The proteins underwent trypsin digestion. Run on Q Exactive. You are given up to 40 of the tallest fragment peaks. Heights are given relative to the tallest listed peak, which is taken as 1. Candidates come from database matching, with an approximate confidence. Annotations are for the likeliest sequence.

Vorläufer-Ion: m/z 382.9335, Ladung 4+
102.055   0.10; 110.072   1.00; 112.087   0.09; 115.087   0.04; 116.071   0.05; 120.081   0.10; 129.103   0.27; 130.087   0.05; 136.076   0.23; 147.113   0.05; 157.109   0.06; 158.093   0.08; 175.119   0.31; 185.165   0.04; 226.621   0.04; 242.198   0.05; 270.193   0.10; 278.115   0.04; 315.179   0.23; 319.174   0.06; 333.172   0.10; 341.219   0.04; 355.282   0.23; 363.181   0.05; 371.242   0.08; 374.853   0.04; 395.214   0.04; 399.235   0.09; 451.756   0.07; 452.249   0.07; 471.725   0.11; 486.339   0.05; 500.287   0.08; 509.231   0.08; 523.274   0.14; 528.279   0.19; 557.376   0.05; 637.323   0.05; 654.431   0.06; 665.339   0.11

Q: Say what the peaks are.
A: y1 +R at 175.119, b2 +RL at 270.193, b3 +E at 399.235, b4 +E at 528.279, b5 +H at 665.339, b5++ at 333.172, b7++ +YN at 471.725, y1-H2O at 157.109, y1-NH3 at 158.093, y3-CH4SO at 315.179, y5-CH4SO at 523.274, a2 at 242.198, a3 at 371.242, internal-YN at 278.115, E immonium at 102.055, H immonium at 110.072, R-NH3 immonium at 112.087, Y immonium at 136.076

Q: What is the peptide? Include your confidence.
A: RLEEHYNAHGM[+15.9949]R
Confidence: probable, 95%

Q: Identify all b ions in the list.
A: b2, b3, b4, b5 and b7.

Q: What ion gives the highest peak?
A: The ion H immonium accounts for m/z 110.072: the immonium ion of histidine.

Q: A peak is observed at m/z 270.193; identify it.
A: The ion observed at m/z 270.193 is b2. It represents the first 2 residues (RL), charge 1+.

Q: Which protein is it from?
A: Cleavage and polyadenylation specificity factor subunit 5 (NCU09014, Q7S0R9), residues 58 to 69.